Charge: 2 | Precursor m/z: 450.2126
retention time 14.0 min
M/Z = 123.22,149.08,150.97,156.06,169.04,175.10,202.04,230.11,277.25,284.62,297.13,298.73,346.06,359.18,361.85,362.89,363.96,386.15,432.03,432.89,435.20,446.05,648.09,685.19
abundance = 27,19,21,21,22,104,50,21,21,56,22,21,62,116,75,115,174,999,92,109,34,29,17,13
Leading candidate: M(+15.99)THQGGPR
Confidence: 0.40
Neutral mass: 898.411 Da
Explained peaks:
386.15	y4 or b3
175.10	y1

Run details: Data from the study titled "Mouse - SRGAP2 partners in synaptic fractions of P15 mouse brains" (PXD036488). Sample organism: Mus musculus. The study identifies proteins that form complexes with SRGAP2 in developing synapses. Sample conditions: strain: Swiss; material: brain synaptic membrane fraction; time: postnatal day 15; extract: co-immunoprecipitation, on-bead tryptic digest. Cleaved with trypsin. Setup: Orbitrap Fusion, HCD. Low-resolution MS/MS; allow 0.5 m/z on fragment masses.